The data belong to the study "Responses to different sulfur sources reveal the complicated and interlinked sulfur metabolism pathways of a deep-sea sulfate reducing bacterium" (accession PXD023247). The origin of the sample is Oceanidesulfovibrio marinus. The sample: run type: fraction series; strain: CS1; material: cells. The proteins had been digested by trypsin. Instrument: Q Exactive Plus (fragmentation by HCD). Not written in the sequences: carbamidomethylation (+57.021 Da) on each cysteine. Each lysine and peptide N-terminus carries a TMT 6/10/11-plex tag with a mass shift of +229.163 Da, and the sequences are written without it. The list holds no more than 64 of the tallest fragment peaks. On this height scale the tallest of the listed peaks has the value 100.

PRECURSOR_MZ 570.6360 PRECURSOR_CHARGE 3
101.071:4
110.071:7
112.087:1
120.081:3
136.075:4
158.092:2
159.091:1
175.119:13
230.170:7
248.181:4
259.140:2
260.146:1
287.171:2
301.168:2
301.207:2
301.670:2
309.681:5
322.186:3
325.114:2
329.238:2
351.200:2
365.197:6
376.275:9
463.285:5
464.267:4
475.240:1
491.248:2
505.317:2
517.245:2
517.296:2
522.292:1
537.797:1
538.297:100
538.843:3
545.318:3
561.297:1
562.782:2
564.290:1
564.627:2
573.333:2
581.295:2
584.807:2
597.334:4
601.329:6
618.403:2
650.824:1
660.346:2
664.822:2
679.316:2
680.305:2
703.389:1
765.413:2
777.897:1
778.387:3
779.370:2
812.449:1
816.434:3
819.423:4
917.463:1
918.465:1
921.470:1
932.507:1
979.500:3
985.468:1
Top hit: NM[+15.9949]LTGGIVENNFR
Confidence in the match: 90%
Alternatives: none close
Calculated monoisotopic mass: 1708.8769 Da; Precursor mass error: +5.4 ppm; Bonds covered: 6 of 12; Measured neutral mass: 1708.886 Da; Residues the ladder does not order: N1-M2, L3-G6, E9-N11
Fragment ions: {"175.119": "y1", "322.186": "y2", "679.316": "y5", "778.387": "y6", "491.248": "b2", "819.423": "b6", "932.507": "b7", "158.092": "y1-NH3", "564.627": "precursor-H2O 3+", "112.087": "imm R-NH3", "120.081": "imm F", "230.170": "tag ion"}